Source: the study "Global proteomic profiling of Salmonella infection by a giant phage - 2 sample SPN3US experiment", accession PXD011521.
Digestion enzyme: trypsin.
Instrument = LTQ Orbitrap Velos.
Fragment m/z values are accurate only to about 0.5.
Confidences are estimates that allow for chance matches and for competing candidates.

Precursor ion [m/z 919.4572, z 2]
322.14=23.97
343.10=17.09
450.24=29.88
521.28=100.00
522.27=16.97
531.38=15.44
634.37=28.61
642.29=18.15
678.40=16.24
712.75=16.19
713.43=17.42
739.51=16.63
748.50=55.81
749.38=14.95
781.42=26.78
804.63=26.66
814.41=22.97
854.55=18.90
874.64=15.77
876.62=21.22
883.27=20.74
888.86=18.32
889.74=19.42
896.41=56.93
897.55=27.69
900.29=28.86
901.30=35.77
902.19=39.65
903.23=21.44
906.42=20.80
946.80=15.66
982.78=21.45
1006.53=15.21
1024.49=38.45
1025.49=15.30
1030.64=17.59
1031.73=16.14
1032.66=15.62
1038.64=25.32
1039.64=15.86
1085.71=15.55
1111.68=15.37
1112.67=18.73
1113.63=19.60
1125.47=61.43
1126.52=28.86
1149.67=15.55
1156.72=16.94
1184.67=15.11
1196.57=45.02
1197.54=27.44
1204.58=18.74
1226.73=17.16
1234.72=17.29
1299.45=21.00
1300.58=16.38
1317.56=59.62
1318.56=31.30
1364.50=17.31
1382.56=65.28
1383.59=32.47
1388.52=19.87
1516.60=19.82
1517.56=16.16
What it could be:
* DGGIIGEATQDFIAQFR	90%
Modifications: none
Bond coverage: 11 of 16
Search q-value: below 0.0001
Peak labels: {"y4+": 521.28, "y12+": 1382.56, "y9+": 1125.47, "b13+": 1317.56, "y7+": 896.41, "y13++": 748.50, "y10+": 1196.57, "y8+": 1024.49, "y12+ M+1": 1383.59, "b13+ M+1": 1318.56, "y3+": 450.24, "y9+ M+1": 1126.52, "y5+": 634.37, "y7+ M+1": 897.55, "y10+ M+1": 1197.54, "y6+": 781.42, "y2+": 322.14, "b9+": 814.41, "b14+": 1388.52, "b15+": 1516.60, "b12+": 1204.58, "b7+": 642.29, "b8+": 713.43, "b4+": 343.10, "y4+ M+1": 522.27, "b15+ M+1": 1517.56, "y8+ M+1": 1025.49, "y8-H2O+": 1006.53}